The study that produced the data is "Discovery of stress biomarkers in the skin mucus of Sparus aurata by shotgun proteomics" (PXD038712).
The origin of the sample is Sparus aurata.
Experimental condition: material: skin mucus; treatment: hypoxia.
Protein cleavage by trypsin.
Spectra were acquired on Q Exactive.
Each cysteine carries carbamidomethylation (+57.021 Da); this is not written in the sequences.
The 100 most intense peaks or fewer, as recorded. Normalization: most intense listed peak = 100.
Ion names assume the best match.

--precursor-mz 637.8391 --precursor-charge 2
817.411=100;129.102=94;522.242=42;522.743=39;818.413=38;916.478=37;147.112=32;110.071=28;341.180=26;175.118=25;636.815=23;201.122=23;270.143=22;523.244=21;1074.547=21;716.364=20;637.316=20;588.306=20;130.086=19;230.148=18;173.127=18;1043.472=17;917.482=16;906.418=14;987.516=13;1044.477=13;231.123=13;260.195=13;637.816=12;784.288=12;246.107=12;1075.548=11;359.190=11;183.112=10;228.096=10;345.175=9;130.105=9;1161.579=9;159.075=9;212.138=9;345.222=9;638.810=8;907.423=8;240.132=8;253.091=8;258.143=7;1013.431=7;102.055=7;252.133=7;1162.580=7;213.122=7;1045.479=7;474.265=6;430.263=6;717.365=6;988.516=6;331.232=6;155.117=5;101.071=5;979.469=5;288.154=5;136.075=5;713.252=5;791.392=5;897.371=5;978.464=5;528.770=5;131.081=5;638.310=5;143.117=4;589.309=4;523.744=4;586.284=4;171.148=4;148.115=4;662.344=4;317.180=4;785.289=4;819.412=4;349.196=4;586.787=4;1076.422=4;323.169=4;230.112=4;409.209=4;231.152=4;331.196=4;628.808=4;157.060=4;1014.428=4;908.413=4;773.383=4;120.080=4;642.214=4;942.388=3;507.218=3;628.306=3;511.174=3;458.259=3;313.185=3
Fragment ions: 175.118 is y1; 345.222 is y3; 474.265 is y4; 588.306 is y5; 716.364 is y6; 817.411 is y7; 409.209 is y7^2; 916.478 is y8; 987.516 is y9; 1074.547 is y10; 1161.579 is y11; 201.122 is b2; 288.154 is b3; 359.190 is b4; 458.259 is b5; 528.770 is y10-H2O^2; 183.112 is b2-H2O; 270.143 is b3-H2O; 341.180 is b4-H2O; 173.127 is a2; 331.196 is a4; 430.263 is a5; 131.081 is int(SA-CO); 159.075 is int(SA); 228.096 is int(SSA-H2O); 230.112 is int(TQ); 240.132 is int(SAV-H2O); 246.107 is int(SSA); 258.143 is int(SAV); 345.175 is int(SSAV); 101.071 is imm. Q; 102.055 is imm. E; 589.309 is y5 iso1; 717.365 is y6 iso1; 818.413 is y7 iso1; 819.412 is y7 iso2; 917.482 is y8 iso1; 988.516 is y9 iso1; 1075.548 is y10 iso1; 1162.580 is y11 iso1
Potential peptides: {"LSSAVTQNEAVR": "99%"}
Elemental formula: C52H91N17O20
Precursor mass error: +0.8 ppm
Bond coverage: 10 of 11
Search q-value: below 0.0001
Protein match: GRIP and coiled-coil domain containing 2 (GCC2, A0A671X7U7)
Species: Sparus aurata
Stretches of unproven order: A10-V11